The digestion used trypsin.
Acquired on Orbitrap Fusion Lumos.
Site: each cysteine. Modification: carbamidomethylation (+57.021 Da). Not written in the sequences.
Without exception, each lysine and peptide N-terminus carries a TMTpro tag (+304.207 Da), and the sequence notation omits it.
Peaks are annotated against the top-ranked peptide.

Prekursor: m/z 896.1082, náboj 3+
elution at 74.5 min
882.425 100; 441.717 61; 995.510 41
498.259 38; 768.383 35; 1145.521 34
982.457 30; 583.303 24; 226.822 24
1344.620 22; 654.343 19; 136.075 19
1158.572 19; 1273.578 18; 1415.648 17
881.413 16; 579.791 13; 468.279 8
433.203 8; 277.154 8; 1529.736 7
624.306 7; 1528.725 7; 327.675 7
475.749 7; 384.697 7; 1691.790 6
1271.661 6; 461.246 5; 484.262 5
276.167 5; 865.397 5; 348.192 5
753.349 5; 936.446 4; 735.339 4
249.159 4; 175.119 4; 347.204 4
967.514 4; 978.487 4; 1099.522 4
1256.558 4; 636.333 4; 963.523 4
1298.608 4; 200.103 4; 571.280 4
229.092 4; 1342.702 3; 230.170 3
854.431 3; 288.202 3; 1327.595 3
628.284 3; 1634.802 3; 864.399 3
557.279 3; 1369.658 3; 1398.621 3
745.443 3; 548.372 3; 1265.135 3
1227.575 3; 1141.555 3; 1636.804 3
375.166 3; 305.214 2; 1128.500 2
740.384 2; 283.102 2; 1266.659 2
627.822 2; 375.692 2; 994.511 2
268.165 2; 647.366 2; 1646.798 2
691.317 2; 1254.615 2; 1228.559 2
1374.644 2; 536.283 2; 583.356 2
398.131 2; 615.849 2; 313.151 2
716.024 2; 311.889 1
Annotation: 882.425 (b5), 995.510 (b6), 768.383 (b4), 1145.521 (y9), 982.457 (y8), 583.303 (b2), 1344.620 (y11), 654.343 (b3), 136.075 (imm(Y)), 1158.572 (b7), 1273.578 (y10), 1415.648 (y12), 881.413 (y7), 468.279 (b1), 277.154 (internal-IY), 1529.736 (y13 iso1), 624.306 (y5), 1528.725 (y13), 1691.790 (y14), 1271.661 (b8), 461.246 (y4), 276.167 (y2), 865.397 (b5-NH3), 348.192 (internal-YLA), 753.349 (y6), 735.339 (y6-H2O), 249.159 (internal-IY-CO), 175.119 (y1), 347.204 (y3), 967.514 (a6), 978.487 (b6-NH3), 1256.558 (y10-NH3), 636.333 (b3-H2O), 200.103 (internal-AQ), 229.092 (internal-NN), 1342.702 (b9), 854.431 (a5), 1327.595 (y11-NH3), 628.284 (y10-H2O 2+), 1398.621 (y12-NH3), 1141.555 (b7-NH3), 305.214 (intact tag), 1128.500 (y9-NH3), 740.384 (a4), 1254.615 (b8-NH3)
Suggested sequence: YDANNIYLAAQYTQT[+27.9949]YNATR (fairly high)
Molecular formula: C113[13C]7H177N29[15N]2O39 | Intensity explained: 68% | Backbone bonds with an ion: 19 of 19 | Precursor neutral mass: 2685.303 Da | Residues the ladder does not order: none